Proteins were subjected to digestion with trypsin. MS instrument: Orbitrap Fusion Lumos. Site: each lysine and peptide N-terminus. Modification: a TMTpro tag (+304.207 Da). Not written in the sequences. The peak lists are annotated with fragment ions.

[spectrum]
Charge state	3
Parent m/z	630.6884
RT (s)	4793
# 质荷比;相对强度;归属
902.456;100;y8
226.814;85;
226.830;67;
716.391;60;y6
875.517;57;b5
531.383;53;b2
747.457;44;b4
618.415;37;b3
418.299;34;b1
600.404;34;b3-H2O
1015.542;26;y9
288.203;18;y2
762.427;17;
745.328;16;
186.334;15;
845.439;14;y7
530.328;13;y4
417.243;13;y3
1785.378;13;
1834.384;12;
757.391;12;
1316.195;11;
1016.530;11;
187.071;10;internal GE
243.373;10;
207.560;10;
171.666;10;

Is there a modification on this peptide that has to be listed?
No modification to report.

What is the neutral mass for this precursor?
It is 1889.043 Da, since (m/z − 1.00728) × 3 gives that value.

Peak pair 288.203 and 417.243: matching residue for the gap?
A difference of 129.040 is observed; it matches glutamate (E), residue mass 129.043.

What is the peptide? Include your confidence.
{"LLSEQLGEGEIELR": 0.99}

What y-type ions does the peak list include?
y2, y3, y4, y6, y7, y8 and y9.

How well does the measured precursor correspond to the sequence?
Compared with the calculated m/z (630.6883), the error amounts to +0.2 ppm.

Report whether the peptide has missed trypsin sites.
Count: 0.

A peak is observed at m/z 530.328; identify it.
You are looking at y4 at m/z 530.328, which corresponds to the last 4 residues (IELR), charge 1+.